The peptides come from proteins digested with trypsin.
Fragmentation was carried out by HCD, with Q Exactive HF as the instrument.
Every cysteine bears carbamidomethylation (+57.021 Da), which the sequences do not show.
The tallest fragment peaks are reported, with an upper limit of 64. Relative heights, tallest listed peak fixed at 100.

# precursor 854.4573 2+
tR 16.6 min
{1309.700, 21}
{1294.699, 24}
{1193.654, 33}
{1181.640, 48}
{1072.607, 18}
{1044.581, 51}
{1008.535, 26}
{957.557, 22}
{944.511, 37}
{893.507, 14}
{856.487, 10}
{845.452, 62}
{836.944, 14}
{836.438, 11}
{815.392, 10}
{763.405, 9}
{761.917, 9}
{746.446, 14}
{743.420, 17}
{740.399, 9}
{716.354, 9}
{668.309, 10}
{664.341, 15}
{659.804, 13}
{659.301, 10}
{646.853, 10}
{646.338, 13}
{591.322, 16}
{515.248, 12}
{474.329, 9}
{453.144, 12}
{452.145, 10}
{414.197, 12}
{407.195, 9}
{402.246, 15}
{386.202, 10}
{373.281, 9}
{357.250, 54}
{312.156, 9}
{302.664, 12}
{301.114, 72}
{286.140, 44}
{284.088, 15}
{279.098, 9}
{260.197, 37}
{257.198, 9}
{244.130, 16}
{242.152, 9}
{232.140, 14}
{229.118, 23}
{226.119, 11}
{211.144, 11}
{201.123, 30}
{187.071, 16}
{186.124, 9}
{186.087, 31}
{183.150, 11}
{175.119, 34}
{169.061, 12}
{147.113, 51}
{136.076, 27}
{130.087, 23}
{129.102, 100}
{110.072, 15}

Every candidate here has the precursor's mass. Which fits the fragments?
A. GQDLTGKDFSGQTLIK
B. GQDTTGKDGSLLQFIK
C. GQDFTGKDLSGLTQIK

A
Matched ions (b and y): 16 for A, 5 for B and 6 for C.

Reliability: 90%
Peak assignments: 129.10 is y1-H2O, 301.11 is b3, 845.45 is parent-H2O^2, 147.11 is y1, 260.20 is y2, 1193.65 is y11, 186.09 is b2, 1008.54 is y9, 1294.70 is y12, 130.09 is y1-NH3, 284.09 is b3-NH3, 893.51 is y8, 746.45 is y7, 659.80 is b13-NH3^2, 414.20 is b4, 169.06 is b2-NH3, 515.25 is b5, 659.30 is b13-H2O^2, 815.39 is b8, 386.20 is a4, 668.31 is b13^2, 761.92 is y14^2, 373.28 is y3, 474.33 is y4